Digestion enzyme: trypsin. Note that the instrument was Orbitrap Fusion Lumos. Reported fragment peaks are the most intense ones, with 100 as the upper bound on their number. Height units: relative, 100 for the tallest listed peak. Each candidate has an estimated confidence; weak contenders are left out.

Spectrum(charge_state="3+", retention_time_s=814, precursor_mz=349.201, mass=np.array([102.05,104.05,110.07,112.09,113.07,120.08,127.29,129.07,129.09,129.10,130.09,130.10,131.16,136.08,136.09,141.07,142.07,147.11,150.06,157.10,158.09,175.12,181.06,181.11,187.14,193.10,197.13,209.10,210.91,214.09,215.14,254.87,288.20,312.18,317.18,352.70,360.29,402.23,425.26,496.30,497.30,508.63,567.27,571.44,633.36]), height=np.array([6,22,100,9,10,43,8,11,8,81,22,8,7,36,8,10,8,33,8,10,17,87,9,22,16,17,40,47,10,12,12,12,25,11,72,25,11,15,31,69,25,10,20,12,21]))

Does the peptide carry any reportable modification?
Modifications to report: none.

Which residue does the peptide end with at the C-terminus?
The residue is arginine (R).

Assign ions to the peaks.
175.12 y1, 312.18 y2, 425.26 y3, 496.30 y4, 633.36 y5, 317.18 y5 2+, 352.70 y6 2+, 402.23 y7 2+, 158.09 y1-NH3, 102.05 a1, 215.14 a2, 181.11 internal AH-CO, 209.10 internal AH, 110.07 immonium H, 112.09 immonium R-NH3

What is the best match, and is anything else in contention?
ELVAHALHR (prob. 99%)

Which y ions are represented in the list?
y1, y2, y3, y4, y5, y6 and y7.

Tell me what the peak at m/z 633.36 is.
Peak at m/z 633.36, assigned y5: the last 5 residues (HALHR), charge 1+.